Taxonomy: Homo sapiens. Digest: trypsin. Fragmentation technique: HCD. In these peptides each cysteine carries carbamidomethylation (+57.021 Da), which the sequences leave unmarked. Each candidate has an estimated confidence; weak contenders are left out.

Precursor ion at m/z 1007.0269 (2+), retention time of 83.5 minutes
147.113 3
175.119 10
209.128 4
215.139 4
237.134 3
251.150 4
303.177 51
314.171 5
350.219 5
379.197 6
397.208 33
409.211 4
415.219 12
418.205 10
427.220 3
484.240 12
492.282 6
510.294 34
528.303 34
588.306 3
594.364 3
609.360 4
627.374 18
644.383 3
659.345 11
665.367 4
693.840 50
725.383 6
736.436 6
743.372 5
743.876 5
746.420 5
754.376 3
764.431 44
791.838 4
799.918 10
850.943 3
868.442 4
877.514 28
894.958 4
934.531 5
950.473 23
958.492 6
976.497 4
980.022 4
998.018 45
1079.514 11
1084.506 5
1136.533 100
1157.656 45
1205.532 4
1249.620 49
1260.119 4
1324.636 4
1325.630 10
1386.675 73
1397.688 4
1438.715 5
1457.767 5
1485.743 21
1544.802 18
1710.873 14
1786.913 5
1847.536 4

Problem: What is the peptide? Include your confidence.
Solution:
  (+42.01)-LASTLVHLGEYQAAVDGAR - 99%

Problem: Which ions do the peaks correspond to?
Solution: [(1136.533, "y11"), (1386.675, "y13"), (303.177, "y3"), (693.840, "y13^2"), (1249.620, "y12"), (998.018, "precursor-18^2"), (764.431, "b7"), (528.303, "b5"), (510.294, "b5-18"), (397.208, "b4-18"), (877.514, "b8"), (950.473, "y9"), (1485.743, "y14"), (627.374, "b6"), (1710.873, "b16"), (415.219, "b4"), (659.345, "y7"), (1079.514, "y10"), (175.119, "y1"), (418.205, "y4"), (799.918, "y15^2"), (736.436, "a7"), (743.876, "y14^2 13C"), (934.531, "b9"), (350.219, "internal LVH"), (314.171, "b3"), (743.372, "y14^2"), (746.420, "b7-18"), (1786.913, "y17"), (609.360, "b6-18"), (251.150, "internal HL"), (209.128, "b2-18"), (215.139, "internal TL"), (588.306, "y6"), (237.134, "internal VH")]